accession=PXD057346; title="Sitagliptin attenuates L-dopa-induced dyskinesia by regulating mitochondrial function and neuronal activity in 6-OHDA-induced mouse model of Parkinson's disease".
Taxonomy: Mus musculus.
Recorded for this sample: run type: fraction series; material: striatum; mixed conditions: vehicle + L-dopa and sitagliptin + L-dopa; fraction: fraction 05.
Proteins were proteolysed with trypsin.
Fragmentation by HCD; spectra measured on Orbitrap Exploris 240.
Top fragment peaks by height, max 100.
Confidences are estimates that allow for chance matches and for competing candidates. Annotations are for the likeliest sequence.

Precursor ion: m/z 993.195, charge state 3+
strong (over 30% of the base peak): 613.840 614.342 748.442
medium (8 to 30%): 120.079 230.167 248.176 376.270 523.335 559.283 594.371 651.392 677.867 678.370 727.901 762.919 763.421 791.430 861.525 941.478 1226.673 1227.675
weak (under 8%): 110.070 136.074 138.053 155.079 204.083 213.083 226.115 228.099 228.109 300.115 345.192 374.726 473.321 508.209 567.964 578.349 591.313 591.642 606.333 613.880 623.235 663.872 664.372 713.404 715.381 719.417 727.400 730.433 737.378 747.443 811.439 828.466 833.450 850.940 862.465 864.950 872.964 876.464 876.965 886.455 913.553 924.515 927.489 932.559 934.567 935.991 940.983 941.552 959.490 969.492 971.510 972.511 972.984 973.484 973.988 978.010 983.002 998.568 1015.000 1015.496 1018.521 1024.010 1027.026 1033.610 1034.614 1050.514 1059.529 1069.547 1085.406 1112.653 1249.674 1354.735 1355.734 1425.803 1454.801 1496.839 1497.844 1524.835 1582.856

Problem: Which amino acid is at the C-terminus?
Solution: The residue is lysine (K).

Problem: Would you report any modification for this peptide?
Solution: Yes, it is modified: a TMT 6/10/11-plex tag on the N-terminus, oxidation on M14 and a TMT 6/10/11-plex tag on K24.

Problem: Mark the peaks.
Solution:
immonium F	120.08
internal-PG	155.08
internal-PGA	226.12
intact tag	230.17
b1	345.19
y5(2+)	374.73
y1	376.27
y2	523.34
b3	559.28
y3	594.37
b9(2+)	613.84
b9(2+) iso1	614.34
y4	651.39
b10(2+)	677.87
b10(2+) iso1	678.37
b4	715.38
b11(2+)	727.40
b11(2+) iso1	727.90
y5	748.44
b12(2+)	762.92
b12(2+) iso1	763.42
b13(2+)	791.43
b5-NH3	811.44
b5	828.47
y6	861.53
b14(2+)	864.95
a6	913.55
b6-NH3	924.52
y7	932.56
b6	941.55
b16(2+)	972.98
b16(2+) iso1	973.48
b16(2+) iso2	973.99
b7	998.57
b17-NH3(2+)	1015.00
b17-NH3(2+) iso1	1015.50
y8	1033.61
b18-NH3(2+)	1050.51
b9	1226.67
b9 iso1	1227.68
y10	1249.67
b10	1354.74
b10 iso1	1355.73
a12	1496.84
a12 iso1	1497.84
b12	1524.84

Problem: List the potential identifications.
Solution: [TMT6plex]-DVDRIIGLDQVAGM[Oxidation]SETALPGAFK[TMT6plex]
Assignment confidence: 99%

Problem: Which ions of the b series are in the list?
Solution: b1, b3, b4, b5, b6, b7, b9, b10, b11, b12, b13, b14 and b16.

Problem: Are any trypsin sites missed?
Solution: 1 (after R4).